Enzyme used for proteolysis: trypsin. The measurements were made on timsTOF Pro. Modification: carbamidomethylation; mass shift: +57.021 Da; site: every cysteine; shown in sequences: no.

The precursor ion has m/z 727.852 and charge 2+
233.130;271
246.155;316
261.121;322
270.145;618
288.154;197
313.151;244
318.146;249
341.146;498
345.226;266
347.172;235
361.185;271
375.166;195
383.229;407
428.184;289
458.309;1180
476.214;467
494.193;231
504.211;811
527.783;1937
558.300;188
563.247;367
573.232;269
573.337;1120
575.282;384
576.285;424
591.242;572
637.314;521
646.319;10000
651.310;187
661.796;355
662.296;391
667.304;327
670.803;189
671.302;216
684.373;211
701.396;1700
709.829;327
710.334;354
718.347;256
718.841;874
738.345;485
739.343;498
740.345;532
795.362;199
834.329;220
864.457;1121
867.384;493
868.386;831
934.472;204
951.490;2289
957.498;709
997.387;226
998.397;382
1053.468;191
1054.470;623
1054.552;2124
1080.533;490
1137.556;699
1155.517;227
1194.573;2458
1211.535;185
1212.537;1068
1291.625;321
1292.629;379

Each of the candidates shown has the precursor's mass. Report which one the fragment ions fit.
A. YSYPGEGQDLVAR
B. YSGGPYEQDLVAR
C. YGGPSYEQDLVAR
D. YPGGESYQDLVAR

Candidate D, YPGGESYQDLVAR.

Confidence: almost certain
Assignments: 233.13 [a2], 246.16 [y2], 261.12 [b2], 318.15 [b3], 341.15 [internal-PGGE], 345.23 [y3], 347.17 [a4], 375.17 [b4], 458.31 [y4], 504.21 [b5], 563.25 [a6], 573.23 [b6-H2O], 573.34 [y5], 591.24 [b6], 637.31 [y12-H2O++], 646.32 [y12++], 684.37 [y6-NH3], 701.40 [y6], 718.84 [parent-H2O++], 864.46 [y7], 934.47 [y8-NH3], 951.49 [y8], 997.39 [b9], 1080.53 [y9], 1137.56 [y10], 1194.57 [y11], 1291.63 [y12], 1292.63 [y12 13C]
Probable co-eluting peptide: LQGTWEYVDGER, charge 2, m/z 726.84; its peaks: 361.19 [y3], 476.21 [y4], 575.28 [y5], 738.35 [y6], 867.38 [y7], 1053.47 [y8], 1211.54 [y10]